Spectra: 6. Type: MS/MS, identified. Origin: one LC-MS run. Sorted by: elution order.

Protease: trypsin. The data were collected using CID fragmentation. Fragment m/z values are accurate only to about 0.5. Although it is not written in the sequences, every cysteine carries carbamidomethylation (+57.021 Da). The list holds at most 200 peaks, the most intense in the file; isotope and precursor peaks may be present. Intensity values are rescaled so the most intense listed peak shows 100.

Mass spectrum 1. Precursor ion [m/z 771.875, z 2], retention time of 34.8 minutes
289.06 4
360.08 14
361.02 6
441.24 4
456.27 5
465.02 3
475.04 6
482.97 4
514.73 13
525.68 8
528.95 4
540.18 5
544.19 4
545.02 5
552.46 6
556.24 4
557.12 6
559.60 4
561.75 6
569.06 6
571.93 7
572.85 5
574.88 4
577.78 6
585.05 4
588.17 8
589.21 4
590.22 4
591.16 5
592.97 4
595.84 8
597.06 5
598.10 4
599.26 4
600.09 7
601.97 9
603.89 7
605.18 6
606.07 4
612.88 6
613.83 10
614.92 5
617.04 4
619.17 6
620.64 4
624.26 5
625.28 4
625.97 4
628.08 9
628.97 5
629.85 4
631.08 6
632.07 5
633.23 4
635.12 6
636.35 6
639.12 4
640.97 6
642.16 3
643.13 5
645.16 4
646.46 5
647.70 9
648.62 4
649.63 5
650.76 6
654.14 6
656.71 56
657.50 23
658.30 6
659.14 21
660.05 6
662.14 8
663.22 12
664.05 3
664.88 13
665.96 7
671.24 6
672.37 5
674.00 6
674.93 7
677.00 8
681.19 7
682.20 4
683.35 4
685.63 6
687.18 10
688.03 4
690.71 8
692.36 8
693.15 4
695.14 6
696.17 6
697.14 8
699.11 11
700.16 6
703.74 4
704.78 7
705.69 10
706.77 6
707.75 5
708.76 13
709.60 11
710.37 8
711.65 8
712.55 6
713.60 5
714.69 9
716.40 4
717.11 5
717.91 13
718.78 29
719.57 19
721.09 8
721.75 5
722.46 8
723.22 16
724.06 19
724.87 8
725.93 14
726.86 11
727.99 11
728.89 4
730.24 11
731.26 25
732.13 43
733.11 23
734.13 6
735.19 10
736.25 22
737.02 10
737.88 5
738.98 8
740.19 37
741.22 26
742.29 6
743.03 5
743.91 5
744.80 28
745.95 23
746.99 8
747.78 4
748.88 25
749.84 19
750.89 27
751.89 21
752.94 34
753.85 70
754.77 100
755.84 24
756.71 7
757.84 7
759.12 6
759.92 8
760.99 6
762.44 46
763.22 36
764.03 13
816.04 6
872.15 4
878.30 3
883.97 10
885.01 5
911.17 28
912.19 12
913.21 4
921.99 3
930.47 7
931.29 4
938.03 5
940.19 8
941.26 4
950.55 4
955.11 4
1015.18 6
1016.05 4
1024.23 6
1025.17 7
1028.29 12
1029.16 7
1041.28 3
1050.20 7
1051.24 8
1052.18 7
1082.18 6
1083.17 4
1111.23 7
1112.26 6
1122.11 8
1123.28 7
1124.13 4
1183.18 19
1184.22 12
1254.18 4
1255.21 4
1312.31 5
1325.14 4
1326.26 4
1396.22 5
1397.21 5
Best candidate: TEGGSSLHDALDAAAK
Probability correct: 99%
Chemical formula: C63H103N19O26
Precursor neutral mass: 1541.735 Da
Explained peaks: 360.08 -> y4, 588.17 -> y6, 659.14 -> y7, 656.71 -> y14++, 762.44 -> precursor-H2O++, 589.21 -> y6 13C, 660.05 -> y7 13C

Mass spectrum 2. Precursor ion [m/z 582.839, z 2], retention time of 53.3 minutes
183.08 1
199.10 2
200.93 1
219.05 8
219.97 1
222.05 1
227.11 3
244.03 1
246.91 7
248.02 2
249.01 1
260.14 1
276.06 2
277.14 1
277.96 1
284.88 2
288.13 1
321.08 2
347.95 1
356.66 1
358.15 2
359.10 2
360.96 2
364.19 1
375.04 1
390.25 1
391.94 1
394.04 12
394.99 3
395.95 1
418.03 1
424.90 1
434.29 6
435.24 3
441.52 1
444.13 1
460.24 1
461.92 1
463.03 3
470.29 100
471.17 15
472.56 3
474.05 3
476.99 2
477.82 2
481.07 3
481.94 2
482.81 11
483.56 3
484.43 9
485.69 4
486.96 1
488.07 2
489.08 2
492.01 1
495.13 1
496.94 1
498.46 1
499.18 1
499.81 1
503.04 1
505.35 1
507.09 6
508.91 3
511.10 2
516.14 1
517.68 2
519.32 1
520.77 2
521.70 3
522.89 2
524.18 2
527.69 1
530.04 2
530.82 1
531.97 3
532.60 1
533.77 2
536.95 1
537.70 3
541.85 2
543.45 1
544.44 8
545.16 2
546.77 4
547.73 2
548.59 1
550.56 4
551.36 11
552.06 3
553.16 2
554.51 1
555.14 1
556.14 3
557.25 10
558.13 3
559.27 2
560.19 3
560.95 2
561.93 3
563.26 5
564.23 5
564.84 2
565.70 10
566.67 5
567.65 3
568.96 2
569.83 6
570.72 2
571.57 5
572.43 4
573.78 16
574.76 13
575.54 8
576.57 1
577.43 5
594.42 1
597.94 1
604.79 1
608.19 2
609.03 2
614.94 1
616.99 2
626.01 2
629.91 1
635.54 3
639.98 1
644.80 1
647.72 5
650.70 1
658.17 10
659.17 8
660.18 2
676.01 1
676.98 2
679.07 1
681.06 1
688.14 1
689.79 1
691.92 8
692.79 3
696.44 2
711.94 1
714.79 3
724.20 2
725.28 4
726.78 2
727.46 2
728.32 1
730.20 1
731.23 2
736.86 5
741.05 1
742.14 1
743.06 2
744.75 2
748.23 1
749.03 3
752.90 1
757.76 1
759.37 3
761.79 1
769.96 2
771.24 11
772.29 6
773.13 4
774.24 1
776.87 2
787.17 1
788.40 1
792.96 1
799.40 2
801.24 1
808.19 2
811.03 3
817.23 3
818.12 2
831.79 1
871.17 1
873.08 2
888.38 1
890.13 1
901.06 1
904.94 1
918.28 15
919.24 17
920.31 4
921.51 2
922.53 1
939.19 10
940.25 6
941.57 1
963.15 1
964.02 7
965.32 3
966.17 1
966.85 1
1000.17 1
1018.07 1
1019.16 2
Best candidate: M(+15.99)VFLTPTVIK
Probability correct: 95%
Chemical formula: C55H93N11O14S
Precursor neutral mass: 1163.663 Da
Explained peaks: 557.25 -> y5, 658.17 -> y6, 771.24 -> y7, 918.28 -> y8, 246.91 -> b2, 394.04 -> b3, 507.09 -> b4, 219.05 -> a2, 573.78 -> precursor-H2O++, 394.99 -> b3 13C, 558.13 -> y5 13C, 772.29 -> y7 13C

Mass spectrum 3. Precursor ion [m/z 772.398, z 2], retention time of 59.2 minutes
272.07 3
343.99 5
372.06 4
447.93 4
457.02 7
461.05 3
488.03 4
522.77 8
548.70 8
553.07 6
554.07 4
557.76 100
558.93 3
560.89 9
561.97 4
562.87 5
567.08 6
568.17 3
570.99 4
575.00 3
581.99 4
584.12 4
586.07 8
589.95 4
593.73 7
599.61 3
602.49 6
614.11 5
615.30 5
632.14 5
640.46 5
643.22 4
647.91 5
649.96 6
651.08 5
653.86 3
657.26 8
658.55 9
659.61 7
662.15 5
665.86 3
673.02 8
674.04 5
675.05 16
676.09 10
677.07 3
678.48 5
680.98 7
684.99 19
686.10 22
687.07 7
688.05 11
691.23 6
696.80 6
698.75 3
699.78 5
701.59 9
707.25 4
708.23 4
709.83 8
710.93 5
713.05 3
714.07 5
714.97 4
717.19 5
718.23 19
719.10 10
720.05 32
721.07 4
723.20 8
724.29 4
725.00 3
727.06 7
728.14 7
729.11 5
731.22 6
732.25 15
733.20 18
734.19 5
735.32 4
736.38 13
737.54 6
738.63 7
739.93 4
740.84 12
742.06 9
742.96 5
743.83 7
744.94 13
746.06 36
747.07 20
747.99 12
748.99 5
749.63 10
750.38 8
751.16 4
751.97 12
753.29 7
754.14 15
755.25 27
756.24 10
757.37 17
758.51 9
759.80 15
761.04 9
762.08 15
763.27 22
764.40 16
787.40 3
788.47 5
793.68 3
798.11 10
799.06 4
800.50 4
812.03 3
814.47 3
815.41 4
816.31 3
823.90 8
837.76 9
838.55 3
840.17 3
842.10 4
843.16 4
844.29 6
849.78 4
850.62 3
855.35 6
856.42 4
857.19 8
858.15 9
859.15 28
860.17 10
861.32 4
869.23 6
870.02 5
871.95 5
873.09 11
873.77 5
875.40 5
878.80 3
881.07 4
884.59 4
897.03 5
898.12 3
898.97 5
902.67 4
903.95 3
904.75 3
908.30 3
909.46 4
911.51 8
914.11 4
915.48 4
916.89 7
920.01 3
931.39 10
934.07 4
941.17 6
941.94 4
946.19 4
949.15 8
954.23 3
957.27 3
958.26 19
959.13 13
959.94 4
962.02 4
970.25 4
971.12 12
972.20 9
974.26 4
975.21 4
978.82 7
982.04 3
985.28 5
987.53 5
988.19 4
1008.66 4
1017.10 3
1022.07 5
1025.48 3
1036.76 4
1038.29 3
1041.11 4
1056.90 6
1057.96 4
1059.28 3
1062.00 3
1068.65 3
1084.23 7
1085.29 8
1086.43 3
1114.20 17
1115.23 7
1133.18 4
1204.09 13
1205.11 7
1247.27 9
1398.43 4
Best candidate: LEEDVVIANLDADK
Probability correct: 90%
Chemical formula: C66H110N16O26
Precursor neutral mass: 1542.781 Da
Explained peaks: 447.93 -> y4, 560.89 -> y5, 675.05 -> y6, 746.06 -> y7, 859.15 -> y8, 958.26 -> y9, 586.07 -> b5, 684.99 -> b6, 798.11 -> b7, 869.23 -> b8, 763.27 -> precursor-H2O++, 561.97 -> y5 13C, 747.07 -> y7 13C, 799.06 -> b7 13C, 860.17 -> y8 13C, 959.13 -> y9 13C

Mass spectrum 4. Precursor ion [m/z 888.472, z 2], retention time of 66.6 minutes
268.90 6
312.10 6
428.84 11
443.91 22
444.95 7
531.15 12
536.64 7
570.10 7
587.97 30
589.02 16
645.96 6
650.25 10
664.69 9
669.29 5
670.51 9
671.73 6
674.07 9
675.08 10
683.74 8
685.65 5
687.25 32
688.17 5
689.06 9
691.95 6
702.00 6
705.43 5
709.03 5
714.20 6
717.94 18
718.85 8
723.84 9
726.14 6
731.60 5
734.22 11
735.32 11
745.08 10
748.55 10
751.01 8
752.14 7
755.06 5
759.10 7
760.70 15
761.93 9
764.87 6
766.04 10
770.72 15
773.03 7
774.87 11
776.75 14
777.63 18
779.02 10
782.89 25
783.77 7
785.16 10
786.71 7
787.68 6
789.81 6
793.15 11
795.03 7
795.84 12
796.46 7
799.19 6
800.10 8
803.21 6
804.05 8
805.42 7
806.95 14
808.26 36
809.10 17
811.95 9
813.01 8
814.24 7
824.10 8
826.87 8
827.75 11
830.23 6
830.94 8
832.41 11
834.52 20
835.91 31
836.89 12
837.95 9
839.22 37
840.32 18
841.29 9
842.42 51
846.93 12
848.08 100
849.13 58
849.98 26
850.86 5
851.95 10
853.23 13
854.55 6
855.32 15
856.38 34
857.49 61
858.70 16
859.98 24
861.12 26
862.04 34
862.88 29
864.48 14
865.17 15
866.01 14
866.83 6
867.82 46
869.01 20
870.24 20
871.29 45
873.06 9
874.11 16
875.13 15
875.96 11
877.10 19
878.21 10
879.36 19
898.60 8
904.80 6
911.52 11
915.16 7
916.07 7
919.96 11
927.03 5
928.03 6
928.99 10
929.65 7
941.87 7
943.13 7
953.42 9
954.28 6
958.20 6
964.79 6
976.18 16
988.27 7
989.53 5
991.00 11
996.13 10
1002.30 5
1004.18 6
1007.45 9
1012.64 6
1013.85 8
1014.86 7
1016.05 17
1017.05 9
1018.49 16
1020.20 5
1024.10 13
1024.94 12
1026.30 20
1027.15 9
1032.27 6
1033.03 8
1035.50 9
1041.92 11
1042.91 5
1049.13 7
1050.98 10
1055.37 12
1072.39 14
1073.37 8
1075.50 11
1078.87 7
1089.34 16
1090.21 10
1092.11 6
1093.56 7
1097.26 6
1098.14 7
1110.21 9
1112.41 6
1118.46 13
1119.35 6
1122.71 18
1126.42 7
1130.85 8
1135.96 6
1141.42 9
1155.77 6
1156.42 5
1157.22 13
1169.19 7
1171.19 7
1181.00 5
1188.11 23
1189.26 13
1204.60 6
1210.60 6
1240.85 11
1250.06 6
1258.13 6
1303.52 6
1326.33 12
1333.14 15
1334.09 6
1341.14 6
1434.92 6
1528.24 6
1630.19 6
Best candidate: LDIMFNNAGIVGSPVTK
Probability correct: 99%
Chemical formula: C79H130N20O24S
Precursor neutral mass: 1774.929 Da
Explained peaks: 443.91 -> y4, 531.15 -> y5, 587.97 -> y6, 687.25 -> y7, 800.10 -> y8, 857.49 -> y9, 1156.42 -> y12, 1303.52 -> y13, 734.22 -> b6, 848.08 -> b7, 976.18 -> b9, 1089.34 -> b10, 830.23 -> b7-H2O, 958.20 -> b9-H2O, 879.36 -> precursor-H2O++, 589.02 -> y6 13C, 688.17 -> y7 13C, 849.13 -> b7 13C, 1090.21 -> b10 13C

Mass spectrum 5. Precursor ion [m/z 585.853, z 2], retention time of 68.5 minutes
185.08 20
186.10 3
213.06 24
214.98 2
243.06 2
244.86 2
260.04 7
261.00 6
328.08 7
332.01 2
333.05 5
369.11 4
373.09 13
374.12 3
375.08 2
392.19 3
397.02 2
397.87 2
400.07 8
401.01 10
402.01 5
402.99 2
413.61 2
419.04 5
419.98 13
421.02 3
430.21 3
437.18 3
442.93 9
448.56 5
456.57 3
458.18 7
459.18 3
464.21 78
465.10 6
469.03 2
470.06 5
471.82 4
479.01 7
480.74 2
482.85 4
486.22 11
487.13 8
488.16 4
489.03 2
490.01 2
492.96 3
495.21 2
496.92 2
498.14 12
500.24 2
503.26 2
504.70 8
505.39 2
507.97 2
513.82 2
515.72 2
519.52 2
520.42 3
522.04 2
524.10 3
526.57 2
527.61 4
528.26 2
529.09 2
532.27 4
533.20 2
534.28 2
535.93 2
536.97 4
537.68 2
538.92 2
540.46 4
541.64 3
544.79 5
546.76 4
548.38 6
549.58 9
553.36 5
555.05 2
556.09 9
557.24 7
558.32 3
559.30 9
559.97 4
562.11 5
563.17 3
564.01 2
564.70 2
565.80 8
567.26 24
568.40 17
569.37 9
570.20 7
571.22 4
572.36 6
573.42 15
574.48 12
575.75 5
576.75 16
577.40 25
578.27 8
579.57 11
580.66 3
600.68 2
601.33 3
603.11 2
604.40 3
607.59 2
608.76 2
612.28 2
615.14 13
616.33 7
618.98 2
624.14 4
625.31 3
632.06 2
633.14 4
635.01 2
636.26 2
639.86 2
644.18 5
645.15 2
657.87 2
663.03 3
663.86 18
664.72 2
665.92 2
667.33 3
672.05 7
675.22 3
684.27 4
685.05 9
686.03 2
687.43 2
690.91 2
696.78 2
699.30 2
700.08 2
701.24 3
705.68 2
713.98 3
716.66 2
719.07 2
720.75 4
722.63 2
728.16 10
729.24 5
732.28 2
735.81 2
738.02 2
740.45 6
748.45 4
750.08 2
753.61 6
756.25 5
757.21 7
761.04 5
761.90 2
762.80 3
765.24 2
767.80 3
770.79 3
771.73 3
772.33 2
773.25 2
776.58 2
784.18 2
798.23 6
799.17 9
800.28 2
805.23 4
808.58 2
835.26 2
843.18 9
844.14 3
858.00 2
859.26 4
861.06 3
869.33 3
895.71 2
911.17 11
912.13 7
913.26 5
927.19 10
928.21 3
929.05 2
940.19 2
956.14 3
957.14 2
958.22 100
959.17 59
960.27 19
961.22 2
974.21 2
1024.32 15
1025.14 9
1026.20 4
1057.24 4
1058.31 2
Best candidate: LVDDLEILIK
Probability correct: 85%
Not ruled out: LVDDIEILIK [10%]
Chemical formula: C54H95N11O17
Precursor neutral mass: 1169.691 Da
Explained peaks (first sequence): 260.04 -> y2, 373.09 -> y3, 486.22 -> y4, 615.14 -> y5, 728.16 -> y6, 843.18 -> y7, 958.22 -> y8, 213.06 -> b2, 442.93 -> b4, 556.09 -> b5, 685.05 -> b6, 798.23 -> b7, 911.17 -> b8, 1024.32 -> b9, 185.08 -> a2, 576.75 -> precursor-H2O++, 374.12 -> y3 13C, 616.33 -> y5 13C, 686.03 -> b6 13C, 729.24 -> y6 13C, 844.14 -> y7 13C, 912.13 -> b8 13C, 959.17 -> y8 13C, 1025.14 -> b9 13C

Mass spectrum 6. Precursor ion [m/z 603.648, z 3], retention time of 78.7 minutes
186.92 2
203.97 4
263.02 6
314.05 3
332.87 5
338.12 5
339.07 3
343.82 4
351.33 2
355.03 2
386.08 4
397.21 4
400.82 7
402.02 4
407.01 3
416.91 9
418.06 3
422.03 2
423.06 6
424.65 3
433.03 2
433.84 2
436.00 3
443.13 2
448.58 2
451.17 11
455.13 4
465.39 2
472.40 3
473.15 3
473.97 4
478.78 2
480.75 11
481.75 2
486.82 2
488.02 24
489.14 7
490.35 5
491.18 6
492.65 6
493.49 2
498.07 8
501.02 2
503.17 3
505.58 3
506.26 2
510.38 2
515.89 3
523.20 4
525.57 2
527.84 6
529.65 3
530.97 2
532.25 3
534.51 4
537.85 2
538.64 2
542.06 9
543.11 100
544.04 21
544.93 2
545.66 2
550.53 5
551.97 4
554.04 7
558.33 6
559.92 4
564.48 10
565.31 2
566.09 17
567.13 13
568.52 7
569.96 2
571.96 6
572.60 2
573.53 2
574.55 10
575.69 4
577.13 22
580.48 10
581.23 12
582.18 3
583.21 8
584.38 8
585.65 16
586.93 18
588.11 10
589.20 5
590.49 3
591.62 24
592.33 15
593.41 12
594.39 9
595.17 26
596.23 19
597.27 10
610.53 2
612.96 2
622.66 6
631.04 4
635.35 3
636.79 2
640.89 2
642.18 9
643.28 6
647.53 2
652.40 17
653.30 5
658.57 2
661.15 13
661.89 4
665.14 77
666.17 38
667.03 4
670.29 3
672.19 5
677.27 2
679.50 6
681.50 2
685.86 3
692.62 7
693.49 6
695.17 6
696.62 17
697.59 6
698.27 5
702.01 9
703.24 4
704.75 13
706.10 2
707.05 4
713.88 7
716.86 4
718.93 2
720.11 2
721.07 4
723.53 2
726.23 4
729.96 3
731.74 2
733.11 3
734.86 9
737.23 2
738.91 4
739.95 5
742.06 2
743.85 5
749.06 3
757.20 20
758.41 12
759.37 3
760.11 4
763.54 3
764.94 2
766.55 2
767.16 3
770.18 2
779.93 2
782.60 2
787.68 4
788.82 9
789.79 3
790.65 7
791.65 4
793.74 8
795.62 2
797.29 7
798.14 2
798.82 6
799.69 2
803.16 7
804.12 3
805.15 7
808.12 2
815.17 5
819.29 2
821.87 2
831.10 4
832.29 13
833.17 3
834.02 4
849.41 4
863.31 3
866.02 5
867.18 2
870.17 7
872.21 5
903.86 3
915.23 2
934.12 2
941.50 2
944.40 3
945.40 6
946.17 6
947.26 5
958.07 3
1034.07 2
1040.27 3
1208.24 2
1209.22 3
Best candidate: TDAIYEATLETIANVGK
Probability correct: 90%
Chemical formula: C79H129N19O29
Precursor neutral mass: 1807.922 Da
Explained peaks: 704.75 -> y13++, 661.15 -> b12++, 832.29 -> b16++, 480.75 -> b9-H2O++, 652.40 -> b12-H2O++